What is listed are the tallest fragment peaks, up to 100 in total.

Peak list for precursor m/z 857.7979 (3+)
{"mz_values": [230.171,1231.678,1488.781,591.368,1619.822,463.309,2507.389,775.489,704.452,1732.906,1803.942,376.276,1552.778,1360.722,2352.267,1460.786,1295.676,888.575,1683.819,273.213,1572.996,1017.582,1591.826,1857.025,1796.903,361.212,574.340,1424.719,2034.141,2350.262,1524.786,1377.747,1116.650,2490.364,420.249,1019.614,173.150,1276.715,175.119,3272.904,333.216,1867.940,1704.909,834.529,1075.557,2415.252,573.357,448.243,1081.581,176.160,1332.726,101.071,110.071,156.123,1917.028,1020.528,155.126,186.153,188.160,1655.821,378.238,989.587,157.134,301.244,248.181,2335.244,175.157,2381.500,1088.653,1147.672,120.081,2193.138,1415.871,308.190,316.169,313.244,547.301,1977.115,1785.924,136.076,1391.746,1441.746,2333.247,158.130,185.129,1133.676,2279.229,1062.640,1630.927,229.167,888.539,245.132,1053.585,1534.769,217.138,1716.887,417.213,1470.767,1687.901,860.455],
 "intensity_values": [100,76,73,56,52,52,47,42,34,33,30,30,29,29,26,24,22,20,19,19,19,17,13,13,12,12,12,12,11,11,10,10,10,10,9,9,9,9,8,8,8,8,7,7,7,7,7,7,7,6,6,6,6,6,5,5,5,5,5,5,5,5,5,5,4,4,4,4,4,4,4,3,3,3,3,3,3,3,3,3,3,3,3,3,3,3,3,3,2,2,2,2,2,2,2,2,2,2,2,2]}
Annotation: y_1 (376.276), y_2 (463.309), y_3 (591.368), y_4 (704.452), y_5 (775.489), y_6 (888.575), y_7 (1019.614), y_8 (1147.672), y_8++ (574.340), y_9 (1276.715), y_10 (1391.746), y_13 (1977.115), b_1 (361.212), b_2 (448.243), b_5 (1081.581), b_7 (1295.676), b_8 (1424.719), b_9 (1552.778), b_10 (1683.819), b_11 (1796.903), b_12 (1867.940), y_3-H2O (573.357), b_4-CH4SO (888.539), b_5-CH4SO (1017.582), b_6-CH4SO (1116.650), b_7-CH4SO (1231.678), b_8-CH4SO (1360.722), b_9-CH4SO (1488.781), b_9-H2O (1534.769), b_10-CH4SO (1619.822), b_11-CH4SO (1732.906), b_12-CH4SO (1803.942), b_13-CH4SO (1917.028), a_1 (333.216), a_2 (420.249), a_5 (1053.585), a_9 (1524.786), a_10 (1655.821), internal MLA (316.169), immonium Q (101.071), whole tag (230.171)
Peptide: [+229.1629]-MSM[+15.9949]K[+229.1629]EVDEQMLAIQSK[+229.1629]
Posterior probability: 99%
Alternatives: none
Mods: a TMT 6/10/11-plex tag on the N-terminus, oxidation on M3, a TMT 6/10/11-plex tag on K4 and a TMT 6/10/11-plex tag on K16; Elemental formula: C101[13C]12H194N23[15N]3O34S3; Monoisotopic mass: 2570.3727 Da; Error: -0.3 ppm; Intensity explained: 69%; Backbone bonds with an ion: 14 of 15; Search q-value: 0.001; Order not fixed by the main ion series: K4-E5

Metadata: The sample comes from Homo sapiens. Proteins were proteolysed with trypsin. Mass spectrometer: Q Exactive HF-X. Multiply charged fragments may be listed at their singly charged m/z, since the data were charge-deconvoluted.